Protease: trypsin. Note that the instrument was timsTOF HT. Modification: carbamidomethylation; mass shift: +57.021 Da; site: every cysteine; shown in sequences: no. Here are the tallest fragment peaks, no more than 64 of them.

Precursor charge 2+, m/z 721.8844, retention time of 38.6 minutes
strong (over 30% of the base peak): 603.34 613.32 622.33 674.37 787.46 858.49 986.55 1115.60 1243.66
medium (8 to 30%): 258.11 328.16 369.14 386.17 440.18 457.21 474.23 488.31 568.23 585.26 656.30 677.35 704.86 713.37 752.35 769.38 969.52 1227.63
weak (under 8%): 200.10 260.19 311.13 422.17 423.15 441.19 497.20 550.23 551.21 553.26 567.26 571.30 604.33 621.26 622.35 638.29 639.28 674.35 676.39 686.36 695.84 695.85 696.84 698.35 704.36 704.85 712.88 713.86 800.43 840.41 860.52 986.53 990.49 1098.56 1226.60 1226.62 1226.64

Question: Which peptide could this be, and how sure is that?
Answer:
* AQQEQAIADEVLK | near certain

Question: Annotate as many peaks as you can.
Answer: y6 at 674.37; y8 at 858.49; y10 at 1115.60; y7 at 787.46; y9 at 986.55; y11-H2O++ at 613.32; y11 at 1243.66; y5 at 603.34; y11++ at 622.33; b4-NH3 at 440.18; b5 at 585.26; b4 at 457.21; b6 at 656.30; b3 at 328.16; int QQE at 386.17; b7 at 769.38; y4 at 488.31; b7-NH3 at 752.35; y9-NH3 at 969.52; b5-NH3 at 568.23; prec-NH3++ at 713.37; int QE at 258.11; y12-H2O++ at 677.35; y12++ at 686.36; y11-NH3 at 1226.62; b6-H2O at 638.29; b3-NH3 at 311.13; b6-NH3 at 639.28; y10-NH3 at 1098.56; b5-H2O at 567.26; prec-H2O++ at 712.88

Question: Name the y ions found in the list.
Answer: y4, y5, y6, y7, y8, y9, y10, y11 and y12.

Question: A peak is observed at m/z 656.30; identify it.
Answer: That peak, m/z 656.30, is b6: the first 6 residues (AQQEQA), charge 1+.

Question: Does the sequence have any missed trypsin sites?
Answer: No.

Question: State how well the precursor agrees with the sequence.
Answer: The calculated value is m/z 721.8779, and the resulting error is +9.0 ppm.